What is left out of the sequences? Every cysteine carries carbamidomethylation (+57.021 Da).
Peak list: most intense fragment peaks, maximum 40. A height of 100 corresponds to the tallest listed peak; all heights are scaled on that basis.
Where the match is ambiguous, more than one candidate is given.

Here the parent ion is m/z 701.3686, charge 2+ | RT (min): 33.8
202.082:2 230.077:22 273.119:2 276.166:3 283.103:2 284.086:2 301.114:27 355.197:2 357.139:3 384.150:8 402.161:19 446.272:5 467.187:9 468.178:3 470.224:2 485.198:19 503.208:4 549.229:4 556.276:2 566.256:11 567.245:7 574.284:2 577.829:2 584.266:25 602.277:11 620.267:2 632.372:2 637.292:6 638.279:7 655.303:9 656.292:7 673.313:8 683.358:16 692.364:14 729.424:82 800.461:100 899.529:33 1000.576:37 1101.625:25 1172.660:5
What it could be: {"N[+0.9840]NATTVAPSVGITR": "medium, 65%", "NN[+0.9840]ATTVAPSVGITR": "very low, 35%"}
The fragments leave the site open.
Organism: Homo sapiens
Annotation under the best match: {"202.08": "a2", "230.08": "b2", "273.12": "a3", "276.17": "y2", "283.10": "b3-H2O", "284.09": "b3-NH3", "301.11": "b3", "355.20": "int. VAPS", "384.15": "b4-H2O", "402.16": "b4", "446.27": "y4", "485.20": "b5-H2O", "503.21": "b5", "574.28": "a6", "577.83": "y12-H2O^2", "584.27": "b6-H2O", "602.28": "b6", "632.37": "y6", "655.30": "b7-H2O", "656.29": "b7-NH3", "673.31": "b7", "692.36": "p-H2O^2", "729.42": "y7", "800.46": "y8", "899.53": "y9", "1000.58": "y10", "1101.63": "y11", "1172.66": "y12"}

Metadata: The specimen is from Homo sapiens. For these spectra the fragmentation method was HCD.